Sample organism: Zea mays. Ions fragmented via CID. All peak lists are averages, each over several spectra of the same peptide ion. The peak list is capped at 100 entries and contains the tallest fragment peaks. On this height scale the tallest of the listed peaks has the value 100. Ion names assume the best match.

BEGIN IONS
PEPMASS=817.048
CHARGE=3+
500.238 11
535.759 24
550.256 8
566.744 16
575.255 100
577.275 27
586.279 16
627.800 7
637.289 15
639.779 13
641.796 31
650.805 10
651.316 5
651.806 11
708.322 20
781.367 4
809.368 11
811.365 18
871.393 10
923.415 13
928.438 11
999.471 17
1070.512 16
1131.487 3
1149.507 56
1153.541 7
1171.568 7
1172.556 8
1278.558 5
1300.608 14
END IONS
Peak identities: {"y11++": 575.255, "y11+": 1149.507, "b13-H2O++": 641.796, "b12-H2O++": 577.275, "b11++": 535.759, "y7+": 708.322, "precursor-NH3+++": 811.365, "b10+": 999.471, "b12++": 586.279, "y11-NH3++": 566.744, "b11+": 1070.512, "y6+": 637.289, "b13+": 1300.608, "y9+": 923.415, "y12++": 639.779, "b10++": 500.238, "y8+": 809.368, "b9+": 928.438, "b17++": 871.393, "b13++": 650.805, "y5+": 550.256, "b12+ 13C": 1172.556, "b12-H2O+": 1153.541, "b12+": 1171.568, "b13++ 13C": 651.316, "y12+": 1278.558, "b8+": 781.367, "y11-H2O+": 1131.487}
Possible identities:
1. SAALVHDSFAATEPENTASC[Carbamidomethyl]VGSK (90%)
Formula: C102H161N29O39S
Share of listed intensity explained: 96%
Order not shown by the fragments: S1-S8, P14-E15, C20-K24